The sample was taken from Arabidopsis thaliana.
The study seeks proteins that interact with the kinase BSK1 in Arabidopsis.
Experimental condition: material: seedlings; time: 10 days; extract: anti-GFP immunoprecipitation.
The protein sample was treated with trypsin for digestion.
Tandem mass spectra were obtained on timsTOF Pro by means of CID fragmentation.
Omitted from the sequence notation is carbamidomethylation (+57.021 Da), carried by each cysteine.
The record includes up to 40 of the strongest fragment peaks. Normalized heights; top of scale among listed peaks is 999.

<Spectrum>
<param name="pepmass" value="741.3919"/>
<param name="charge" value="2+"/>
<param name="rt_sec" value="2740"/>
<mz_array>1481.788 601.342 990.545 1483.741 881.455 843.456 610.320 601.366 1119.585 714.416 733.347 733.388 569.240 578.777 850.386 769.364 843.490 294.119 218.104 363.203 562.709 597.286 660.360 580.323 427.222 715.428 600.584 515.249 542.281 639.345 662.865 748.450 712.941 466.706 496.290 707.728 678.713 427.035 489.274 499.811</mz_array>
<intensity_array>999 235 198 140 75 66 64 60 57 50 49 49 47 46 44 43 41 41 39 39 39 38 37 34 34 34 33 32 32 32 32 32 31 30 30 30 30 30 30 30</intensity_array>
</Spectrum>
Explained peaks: 601.342 = y(5), 714.416 = y(6) +L, 843.456 = y(7) +E, 990.545 = y(8) +F, 1119.585 = y(9) +E, 363.203 = b(3) +AKY, 881.455 = b(7), 1481.788 = precursor, 427.222 = internal-PELS
Possible identities: {"AKYEFELPELSR": "90%"}
Modified residues: none
Chemical formula: C68H104N16O21
Bond coverage: 5 of 11
Measured neutral mass: 1480.769 Da
Order not shown by the fragments: A1-Y3, P8-R12